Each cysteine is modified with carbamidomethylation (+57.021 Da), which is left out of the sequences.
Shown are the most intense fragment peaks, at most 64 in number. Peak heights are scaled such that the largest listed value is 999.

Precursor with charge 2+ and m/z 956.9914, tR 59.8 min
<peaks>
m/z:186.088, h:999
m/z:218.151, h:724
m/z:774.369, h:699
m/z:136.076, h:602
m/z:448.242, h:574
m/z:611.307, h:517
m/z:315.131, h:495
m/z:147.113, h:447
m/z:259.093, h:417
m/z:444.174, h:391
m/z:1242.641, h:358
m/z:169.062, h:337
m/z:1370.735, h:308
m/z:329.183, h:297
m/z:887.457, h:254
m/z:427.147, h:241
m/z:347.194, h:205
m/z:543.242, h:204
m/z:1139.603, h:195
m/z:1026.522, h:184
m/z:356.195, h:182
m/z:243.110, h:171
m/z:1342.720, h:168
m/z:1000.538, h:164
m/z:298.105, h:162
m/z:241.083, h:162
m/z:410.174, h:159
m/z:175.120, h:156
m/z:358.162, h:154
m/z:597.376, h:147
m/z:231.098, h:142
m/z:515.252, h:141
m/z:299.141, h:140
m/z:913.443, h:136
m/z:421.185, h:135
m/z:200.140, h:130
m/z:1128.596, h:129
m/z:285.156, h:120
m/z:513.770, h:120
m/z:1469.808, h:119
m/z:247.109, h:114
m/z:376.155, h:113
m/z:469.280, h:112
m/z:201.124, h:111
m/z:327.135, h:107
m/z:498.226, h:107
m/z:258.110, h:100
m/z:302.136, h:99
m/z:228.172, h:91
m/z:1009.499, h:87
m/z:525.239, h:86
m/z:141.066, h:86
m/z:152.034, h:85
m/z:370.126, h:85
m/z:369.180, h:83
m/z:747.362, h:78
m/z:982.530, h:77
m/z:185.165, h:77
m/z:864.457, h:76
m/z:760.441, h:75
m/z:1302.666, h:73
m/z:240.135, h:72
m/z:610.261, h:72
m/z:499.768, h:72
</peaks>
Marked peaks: Y immonium (136.076), y1 (147.113), b2-NH3 (169.062), b2 (186.088), y2-H2O (200.140), y2-NH3 (201.124), y2 (218.151), internal-VK (228.172), internal-TE (231.098), internal-EE-H2O (241.083), internal-NQ (243.110), internal-QE (258.110), internal-EE (259.093), b3-NH3 (298.105), internal-YY-CO (299.141), internal-TEA (302.136), b3 (315.131), internal-YY (327.135), y3-H2O (329.183), y3 (347.194), internal-NQL (356.195), internal-EEV (358.162), b4-NH3 (427.147), b4 (444.174), y4 (448.242), internal-NQLI (469.280), b9²⁺ (513.770), a5 (515.252), b5 (543.242), y5 (611.307), y6 (774.369), y14²⁺ (864.457), y7 (887.457), b8 (913.443), y8-H2O (982.530), y8 (1000.538), b9-NH3 (1009.499), b9 (1026.522), y9 (1128.596), b10 (1139.603), y10 (1242.641), b11 (1302.666), y11 (1370.735), y12 (1469.808)
Proposed sequence: GQEEVKNQLIYYTEAK (prob. 0.99)
Elemental formula: C85H133N21O29; Matched intensity: 85%; Backbone bonds with an ion: 14 of 15; Protein: Exonuclease SbcC (KsCSTR_07100, Q1PZM2); Taxon: Kuenenia stuttgartiensis

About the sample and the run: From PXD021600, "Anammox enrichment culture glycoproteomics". The study covers Candidatus Kuenenia stuttgartensis and Candidatus Brocadia sapporoensis. Protein digestion was performed with trypsin. MS/MS on Q Exactive, fragmentation by HCD.